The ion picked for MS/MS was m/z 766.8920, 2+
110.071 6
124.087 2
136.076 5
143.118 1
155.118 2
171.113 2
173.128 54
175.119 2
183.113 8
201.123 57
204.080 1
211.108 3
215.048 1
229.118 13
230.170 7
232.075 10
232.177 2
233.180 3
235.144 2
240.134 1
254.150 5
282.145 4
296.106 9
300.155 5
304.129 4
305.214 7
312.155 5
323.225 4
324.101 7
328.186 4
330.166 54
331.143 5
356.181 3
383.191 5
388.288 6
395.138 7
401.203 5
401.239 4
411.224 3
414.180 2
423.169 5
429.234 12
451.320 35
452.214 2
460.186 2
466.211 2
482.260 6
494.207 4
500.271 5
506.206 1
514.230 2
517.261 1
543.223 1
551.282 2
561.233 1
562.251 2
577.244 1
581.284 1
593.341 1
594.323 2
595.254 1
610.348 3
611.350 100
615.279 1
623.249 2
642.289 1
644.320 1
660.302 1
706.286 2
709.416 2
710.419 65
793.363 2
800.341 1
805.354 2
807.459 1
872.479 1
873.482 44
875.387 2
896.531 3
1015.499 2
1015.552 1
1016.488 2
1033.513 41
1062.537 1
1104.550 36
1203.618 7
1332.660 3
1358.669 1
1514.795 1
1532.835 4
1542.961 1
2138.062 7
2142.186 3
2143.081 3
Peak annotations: y1 +K[TMTpro] 451.320 | y2 +C[Carbamidomethyl] 611.350 | y3 +V 710.419 | y4 +Y 873.482 | y5 +C[Carbamidomethyl] 1033.513 | y5(2+) 517.261 | y6 +A 1104.550 | y7 +V 1203.618 | y8 +E 1332.660 | b2 +TV 201.123 | b3 +E 330.166 | b4 +V 429.234 | b5 +A 500.271 | b6 +C[Carbamidomethyl] 660.302 | y2-H2O 593.341 | y2-NH3 594.323 | y5-NH3 1016.488 | b2-H2O 183.113 | b3-H2O 312.155 | b4-H2O 411.224 | b5-H2O 482.260 | b6-H2O 642.289 | b7-H2O 805.354 | a2 173.128 | a4 401.239 | internal-VA-CO 143.118 | internal-VA 171.113 | internal-AC[Carbamidomethyl]-CO 204.080 | internal-VE-H2O 211.108 | internal-VE 229.118 | internal-AC[Carbamidomethyl] 232.075 | internal-EVA-H2O 282.145 | internal-C[Carbamidomethyl]Y-CO 296.106 | internal-EVA 300.155 | internal-C[Carbamidomethyl]Y 324.101 | internal-VEV 328.186 | internal-VAC[Carbamidomethyl] 331.143 | internal-AC[Carbamidomethyl]Y 395.138 | internal-C[Carbamidomethyl]YV 423.169 | internal-EVAC[Carbamidomethyl] 460.186 | internal-VAC[Carbamidomethyl]Y 494.207 | immonium Y 136.076 | cleaved tag 305.214
Peptide call: TVEVAC[Carbamidomethyl]YVC[Carbamidomethyl]K[TMTpro] - 99%
Modifications: carbamidomethylation on C6, carbamidomethylation on C9 and a TMTpro tag on K10; Formula: C60[13C]7H110N14[15N]2O20S2; Share of listed intensity explained: 84%; Backbone bonds with an ion: 8 of 9; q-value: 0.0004; Source protein: mitogen-activated protein kinase kinase (Map2k4, A0ABK0L269); Position in protein: 410-419; Taxon: Rattus norvegicus

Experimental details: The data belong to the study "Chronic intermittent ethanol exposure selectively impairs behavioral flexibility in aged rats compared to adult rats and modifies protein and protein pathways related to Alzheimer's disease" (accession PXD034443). The sample was prepared from Rattus norvegicus. Sample conditions: material: hippocampus; time: young adult (8 weeks old at start); tmt mix: ethanol gavage and water gavage rats; fraction: 19. Protease for the digest: trypsin. The mass spectrometer was Q Exactive HF.